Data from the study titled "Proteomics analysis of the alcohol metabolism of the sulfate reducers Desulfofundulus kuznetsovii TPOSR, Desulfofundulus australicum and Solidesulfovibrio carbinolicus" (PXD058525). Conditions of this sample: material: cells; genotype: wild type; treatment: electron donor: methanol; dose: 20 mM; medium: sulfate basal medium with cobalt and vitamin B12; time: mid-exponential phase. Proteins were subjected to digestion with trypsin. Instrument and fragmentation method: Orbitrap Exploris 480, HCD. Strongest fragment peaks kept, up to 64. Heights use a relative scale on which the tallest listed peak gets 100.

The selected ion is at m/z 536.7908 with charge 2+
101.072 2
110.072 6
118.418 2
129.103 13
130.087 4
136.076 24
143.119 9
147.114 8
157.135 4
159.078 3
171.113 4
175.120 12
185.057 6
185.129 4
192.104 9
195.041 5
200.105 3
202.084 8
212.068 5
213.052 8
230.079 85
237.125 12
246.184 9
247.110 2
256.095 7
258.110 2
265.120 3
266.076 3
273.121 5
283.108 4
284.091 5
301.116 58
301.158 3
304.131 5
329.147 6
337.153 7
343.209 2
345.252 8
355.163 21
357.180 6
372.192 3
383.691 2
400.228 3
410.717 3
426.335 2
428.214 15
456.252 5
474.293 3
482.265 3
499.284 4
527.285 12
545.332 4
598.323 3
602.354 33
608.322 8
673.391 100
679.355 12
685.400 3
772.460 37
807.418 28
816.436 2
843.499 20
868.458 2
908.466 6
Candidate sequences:
1. DNAVAGAEVVK - near certain
Matched intensity: 63%
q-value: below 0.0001
Residues whose order the peaks leave open: D1-N2
Assigned peaks:
101.072 2 ?
110.072 6 ?
118.418 2 ?
129.103 13 y1-18
130.087 4 y1-17
136.076 24 ?
143.119 9 internal AV-28
147.114 8 y1
157.135 4 ?
159.078 3 ?
171.113 4 internal AV
175.120 12 ?
185.057 6 ?
185.129 4 ?
192.104 9 ?
195.041 5 ?
200.105 3 internal AGA
202.084 8 a2
212.068 5 b2-18
213.052 8 b2-17
230.079 85 b2
237.125 12 ?
246.184 9 y2
247.110 2 ?
256.095 7 ?
258.110 2 internal GAE
265.120 3 ?
266.076 3 ?
273.121 5 a3
283.108 4 b3-18
284.091 5 b3-17
301.116 58 b3
301.158 3 ?
304.131 5 ?
329.147 6 internal AGAE
337.153 7 ?
343.209 2 ?
345.252 8 y3
355.163 21 ?
357.180 6 internal GAEV
372.192 3 ?
383.691 2 ?
400.228 3 ?
410.717 3 ?
426.335 2 ?
428.214 15 ?
456.252 5 ?
474.293 3 y4
482.265 3 ?
499.284 4 ?
527.285 12 ?
545.332 4 y5
598.323 3 ?
602.354 33 y6
608.322 8 ?
673.391 100 y7
679.355 12 ?
685.400 3 ?
772.460 37 y8
807.418 28 ?
816.436 2 ?
843.499 20 y9
868.458 2 ?
908.466 6 ?
Probably mixed in: YTGAAGYNVR (2+), giving y1 175.120, b2 265.120, y5 608.322, y6 679.355, y8 807.418, y9 908.466